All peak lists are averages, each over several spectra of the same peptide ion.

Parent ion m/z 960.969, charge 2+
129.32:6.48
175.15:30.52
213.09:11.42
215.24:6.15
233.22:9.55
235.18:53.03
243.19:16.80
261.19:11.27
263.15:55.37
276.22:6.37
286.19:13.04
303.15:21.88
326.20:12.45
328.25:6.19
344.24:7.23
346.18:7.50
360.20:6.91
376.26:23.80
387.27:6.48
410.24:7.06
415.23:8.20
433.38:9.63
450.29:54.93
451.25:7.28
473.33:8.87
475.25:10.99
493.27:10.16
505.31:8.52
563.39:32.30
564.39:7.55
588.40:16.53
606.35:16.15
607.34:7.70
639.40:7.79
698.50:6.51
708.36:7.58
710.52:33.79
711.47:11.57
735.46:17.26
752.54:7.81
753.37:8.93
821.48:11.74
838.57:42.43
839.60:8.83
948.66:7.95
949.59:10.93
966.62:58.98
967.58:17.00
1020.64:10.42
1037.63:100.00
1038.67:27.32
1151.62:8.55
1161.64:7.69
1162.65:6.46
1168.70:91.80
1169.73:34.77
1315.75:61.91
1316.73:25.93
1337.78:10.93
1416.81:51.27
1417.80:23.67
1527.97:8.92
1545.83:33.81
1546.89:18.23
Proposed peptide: DFIETFMAQQFLFQR (confidence 0.99)
Modifications: none
Elemental formula: C90H129N21O24S
Bonds covered: 13 of 14
Fragment annotation:
y1: 175.15
a2: 235.18
b2: 263.15
y2-NH3: 286.19
y2: 303.15
b3: 376.26
y3-NH3: 433.38
y3: 450.29
y3 iso1: 451.25
b4: 505.31
y4: 563.39
y4 iso1: 564.39
b5-H2O: 588.40
b5: 606.35
b5 iso1: 607.34
y5: 710.52
y5 iso1: 711.47
b6-H2O: 735.46
b6: 753.37
y6-NH3: 821.48
y6: 838.57
y6 iso1: 839.60
y7-H2O: 948.66
y7-NH3: 949.59
y7: 966.62
y7 iso1: 967.58
y8-NH3: 1020.64
y8: 1037.63
y8 iso1: 1038.67
y9-NH3: 1151.62
y9: 1168.70
y9 iso1: 1169.73
y10: 1315.75
y10 iso1: 1316.73
y11: 1416.81
y11 iso1: 1417.80
y12: 1545.83
y12 iso1: 1546.89

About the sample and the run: Sample origin: Zea mays. Precursor fragmentation: HCD. Low-resolution MS/MS; allow 0.5 m/z on fragment masses.